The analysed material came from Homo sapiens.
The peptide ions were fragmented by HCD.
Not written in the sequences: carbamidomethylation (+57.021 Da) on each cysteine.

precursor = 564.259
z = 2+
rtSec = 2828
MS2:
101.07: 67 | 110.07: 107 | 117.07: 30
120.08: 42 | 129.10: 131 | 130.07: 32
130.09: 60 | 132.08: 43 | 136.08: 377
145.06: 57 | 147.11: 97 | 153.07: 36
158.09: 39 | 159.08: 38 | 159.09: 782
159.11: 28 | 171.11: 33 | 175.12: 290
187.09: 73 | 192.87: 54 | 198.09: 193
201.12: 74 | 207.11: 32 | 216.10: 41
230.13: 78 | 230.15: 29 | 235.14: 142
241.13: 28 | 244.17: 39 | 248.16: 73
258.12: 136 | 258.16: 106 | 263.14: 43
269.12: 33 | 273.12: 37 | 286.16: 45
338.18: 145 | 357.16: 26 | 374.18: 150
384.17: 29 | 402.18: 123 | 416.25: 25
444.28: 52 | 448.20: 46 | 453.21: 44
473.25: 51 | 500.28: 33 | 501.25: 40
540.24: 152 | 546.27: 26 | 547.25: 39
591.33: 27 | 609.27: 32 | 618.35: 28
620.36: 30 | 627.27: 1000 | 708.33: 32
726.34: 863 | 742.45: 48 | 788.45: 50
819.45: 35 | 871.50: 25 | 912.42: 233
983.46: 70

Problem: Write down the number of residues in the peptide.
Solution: Length: 10 residues.

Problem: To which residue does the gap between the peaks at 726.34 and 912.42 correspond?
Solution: The gap equals 186.08 and corresponds to tryptophan (W), which has a residue mass of 186.08.

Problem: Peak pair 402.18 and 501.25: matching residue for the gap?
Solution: The interval measures 99.07 and matches valine (V), residue mass 99.07.

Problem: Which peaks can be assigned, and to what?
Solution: 117.07 (a2) | 136.08 (imm Y) | 145.06 (b2) | 158.09 (y1-NH3) | 159.08 (int. SA) | 159.09 (imm W) | 175.12 (y1) | 198.09 (b3-H2O) | 216.10 (b3) | 230.13 (int. AW-CO) | 258.12 (int. AW) | 258.16 (int. WV-CO) | 273.12 (y2-NH3) | 286.16 (int. WV) | 374.18 (a4) | 384.17 (b4-H2O) | 402.18 (b4) | 448.20 (y7-NH3++) | 453.21 (y3) | 473.25 (a5) | 501.25 (b5) | 540.24 (y4) | 609.27 (y5-H2O) | 627.27 (y5) | 708.33 (y6-H2O) | 726.34 (y6) | 912.42 (y7) | 983.46 (y8)

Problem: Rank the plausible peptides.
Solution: GSAWVSSYDR, 99%

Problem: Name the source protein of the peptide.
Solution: Cornulin (CRNN, Q9UBG3), residues 160 to 169.

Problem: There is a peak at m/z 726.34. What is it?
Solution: The peak at m/z 726.34 is the ion y6, which here means the last 6 residues (VSSYDR), charge 1+.